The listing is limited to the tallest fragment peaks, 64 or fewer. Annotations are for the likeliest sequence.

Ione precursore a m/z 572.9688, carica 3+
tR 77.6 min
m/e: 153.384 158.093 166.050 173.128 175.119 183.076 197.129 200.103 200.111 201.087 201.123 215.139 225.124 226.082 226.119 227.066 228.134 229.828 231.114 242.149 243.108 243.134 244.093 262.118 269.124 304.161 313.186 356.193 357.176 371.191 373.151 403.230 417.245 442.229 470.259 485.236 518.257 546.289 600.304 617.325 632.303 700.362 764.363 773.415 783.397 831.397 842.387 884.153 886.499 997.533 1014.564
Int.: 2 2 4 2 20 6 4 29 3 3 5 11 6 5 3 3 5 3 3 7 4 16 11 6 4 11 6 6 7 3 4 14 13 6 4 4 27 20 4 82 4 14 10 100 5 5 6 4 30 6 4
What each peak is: y1-17 158.093; y1 175.119; b2-17 183.076; b2 200.103; internal AE 201.087; internal LE-28 215.139; internal LE-18 225.124; internal K[+27.9949]A 228.134; internal QL 242.149; internal NQ 243.108; internal LE 243.134; internal FN 262.118; y2 304.161; b3 313.186; internal NQI 356.193; internal K[+27.9949]AE 357.176; internal QLE 371.191; y3 417.245; b4 442.229; internal IK[+27.9949]AE 470.259; internal QLEF 518.257; y4 546.289; y5-17 600.304; y5 617.325; y6 773.415; b7 831.397; y7 886.499; y8-17 997.533; y8 1014.564
Best hit: AQLEFNQIK[+27.9949]AEIER (90%)
Calculated monoisotopic mass: 1715.8842 Da
Error: +0.2 ppm
Intensity explained: 80%
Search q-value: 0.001

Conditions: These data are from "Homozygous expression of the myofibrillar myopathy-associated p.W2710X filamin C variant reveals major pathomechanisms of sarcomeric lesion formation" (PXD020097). Origin (species): Mus musculus. The study examines homozygous knock-in mice carrying the myofibrillar myopathy-associated filamin C p.W2711X truncation to uncover mechanisms of sarcomeric lesion formation. Type I and type II fibers were laser-microdissected from soleus muscle of homozygous and wild-type mice and compared by label-free spectral-counting proteomics. Sample details: material: soleus muscle fiber sarcoplasm, laser-microdissected; extract: tryptic digest. Peptides were produced with trypsin as the protease. The instrument was Q Exactive.